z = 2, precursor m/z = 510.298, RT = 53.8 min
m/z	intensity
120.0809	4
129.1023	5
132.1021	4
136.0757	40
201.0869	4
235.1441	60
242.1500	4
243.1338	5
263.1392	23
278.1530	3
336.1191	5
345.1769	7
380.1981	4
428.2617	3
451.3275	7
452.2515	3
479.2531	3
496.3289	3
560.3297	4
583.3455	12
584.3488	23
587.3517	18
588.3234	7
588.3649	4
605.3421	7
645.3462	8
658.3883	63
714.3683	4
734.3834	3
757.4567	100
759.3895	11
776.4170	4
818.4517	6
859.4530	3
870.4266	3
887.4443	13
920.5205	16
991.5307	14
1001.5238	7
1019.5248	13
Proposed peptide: VYVAAVRLE (60%); else VYVATRPTI (30%)
Neutral mass: 1018.581 Da
What each peak is (best match): 136.0757 Y immonium, 235.1441 a2, 242.1500 internal VAA, 243.1338 y2-H2O, 263.1392 b2, 428.2617 b8-NH3++, 452.2515 y8-NH3++, 587.3517 y5, 658.3883 y6, 757.4567 y7, 920.5205 y8

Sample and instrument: Sample source (organism): Homo sapiens. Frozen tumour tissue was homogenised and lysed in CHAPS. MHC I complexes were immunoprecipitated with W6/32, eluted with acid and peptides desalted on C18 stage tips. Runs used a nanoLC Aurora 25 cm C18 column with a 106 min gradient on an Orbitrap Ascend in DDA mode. Recorded for this sample: material: primary tumor tissue (large intestine); clinical group: colorectal adenocarcinoma; extract: HLA class I peptides (W6/32 immunoprecipitation). Undigested sample; no protease applied. Instrument used: Orbitrap Ascend.